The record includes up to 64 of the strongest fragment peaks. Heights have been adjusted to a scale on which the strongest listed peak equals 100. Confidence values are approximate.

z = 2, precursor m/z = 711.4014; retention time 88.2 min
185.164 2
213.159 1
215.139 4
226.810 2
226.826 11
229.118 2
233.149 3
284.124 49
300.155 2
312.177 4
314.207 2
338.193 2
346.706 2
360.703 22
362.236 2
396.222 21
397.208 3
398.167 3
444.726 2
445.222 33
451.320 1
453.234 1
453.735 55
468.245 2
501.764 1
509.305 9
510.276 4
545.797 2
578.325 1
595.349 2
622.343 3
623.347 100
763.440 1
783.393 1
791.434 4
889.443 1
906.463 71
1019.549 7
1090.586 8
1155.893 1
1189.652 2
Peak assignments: 233.149 [y2] | 362.236 [b1] | 509.305 [b2] | 623.347 [b3] | 791.434 [b5] | 906.463 [b6] | 1019.549 [b7] | 1090.586 [b8] | 1189.652 [b9] | 215.139 [y2-H2O] | 314.207 [y3-H2O] | 889.443 [b6-NH3] | 595.349 [a3] | 763.440 [a5] | 185.164 [internal VL-CO] | 213.159 [internal VL] | 229.118 [internal DL] | 284.124 [internal PAD] | 300.155 [internal ADL] | 397.208 [internal PADL] | 398.167 [internal NPAD] | 468.245 [internal PADLA]
Candidates, best first: {"(tmtpro)-GFNPADLAVLT": 0.99}
Chemical formula: C59[13C]7H105N13[15N]2O19
Calculated monoisotopic mass: 1420.7887 Da
Share of listed intensity explained: 62%
Bonds covered: 8 of 10
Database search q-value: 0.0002
Protein: FMN oxidoreductase (Bd2664, Q6MJV4)
Position in protein: 346-356
Species: Bdellovibrio bacteriovorus

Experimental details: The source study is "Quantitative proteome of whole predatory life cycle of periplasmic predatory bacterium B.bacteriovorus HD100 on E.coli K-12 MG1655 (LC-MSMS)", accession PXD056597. Material from Bdellovibrio bacteriovorus HD100 was analysed. Sample details: strain: HD100 and K-12 MG1655; material: cell pellet; genotype: wild type; medium: Ca/HEPES buffer. The peptides result from digestion with trypsin. MS/MS acquired on Orbitrap Fusion Lumos.